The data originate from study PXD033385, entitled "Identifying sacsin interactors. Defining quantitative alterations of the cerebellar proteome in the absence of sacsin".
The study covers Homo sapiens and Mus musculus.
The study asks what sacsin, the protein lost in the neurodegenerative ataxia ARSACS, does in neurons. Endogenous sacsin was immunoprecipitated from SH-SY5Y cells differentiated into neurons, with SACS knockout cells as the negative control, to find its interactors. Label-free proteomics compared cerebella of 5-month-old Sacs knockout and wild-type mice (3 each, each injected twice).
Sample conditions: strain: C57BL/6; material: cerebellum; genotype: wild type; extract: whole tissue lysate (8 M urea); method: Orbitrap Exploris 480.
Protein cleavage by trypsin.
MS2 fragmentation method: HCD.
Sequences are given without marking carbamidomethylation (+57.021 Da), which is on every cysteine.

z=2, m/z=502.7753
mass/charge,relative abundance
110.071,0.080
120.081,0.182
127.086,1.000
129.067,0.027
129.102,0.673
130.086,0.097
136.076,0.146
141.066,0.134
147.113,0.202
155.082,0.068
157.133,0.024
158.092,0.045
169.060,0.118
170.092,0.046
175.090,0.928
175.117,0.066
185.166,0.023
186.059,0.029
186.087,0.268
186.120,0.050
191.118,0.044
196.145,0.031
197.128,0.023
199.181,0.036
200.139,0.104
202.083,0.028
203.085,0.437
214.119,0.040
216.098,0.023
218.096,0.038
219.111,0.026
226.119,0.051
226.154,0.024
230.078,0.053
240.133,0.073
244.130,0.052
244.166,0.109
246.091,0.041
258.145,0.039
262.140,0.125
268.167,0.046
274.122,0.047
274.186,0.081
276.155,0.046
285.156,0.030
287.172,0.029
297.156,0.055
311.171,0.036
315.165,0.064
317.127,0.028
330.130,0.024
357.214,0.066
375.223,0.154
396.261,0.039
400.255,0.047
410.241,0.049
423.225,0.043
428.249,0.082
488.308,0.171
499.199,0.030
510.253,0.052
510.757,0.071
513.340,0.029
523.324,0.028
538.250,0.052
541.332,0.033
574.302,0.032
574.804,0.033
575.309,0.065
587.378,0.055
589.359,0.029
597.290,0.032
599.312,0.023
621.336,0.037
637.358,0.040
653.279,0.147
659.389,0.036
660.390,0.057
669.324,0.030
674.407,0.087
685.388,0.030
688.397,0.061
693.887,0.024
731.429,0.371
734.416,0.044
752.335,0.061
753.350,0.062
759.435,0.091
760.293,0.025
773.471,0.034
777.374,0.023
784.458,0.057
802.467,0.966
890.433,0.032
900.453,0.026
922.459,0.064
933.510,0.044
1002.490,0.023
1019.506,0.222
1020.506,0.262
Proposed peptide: AMAGSVLLDK (very high, 99%)
PTMs: none
Calculated monoisotopic mass: 1003.5372 Da
Mass error: -1.2 ppm
Neutral mass: 1003.536 Da
Residues whose order the peaks leave open: none
Matched peaks:
| m/z | ion |
|---|---|
| 147.113 | y1 |
| 262.140 | y2 |
| 375.223 | y3 |
| 488.308 | y4 |
| 587.378 | y5 |
| 674.407 | y6 |
| 731.429 | y7 |
| 802.467 | y8 |
| 933.510 | y9 |
| 203.085 | b2 |
| 274.122 | b3 |
| 129.102 | y1-H2O |
| 130.086 | y1-NH3 |
| 244.130 | y2-H2O |
| 357.214 | y3-H2O |
| 784.458 | y8-H2O |
| 175.090 | a2 |
| 216.098 | internal-AGS |
| 315.165 | internal-AGSV |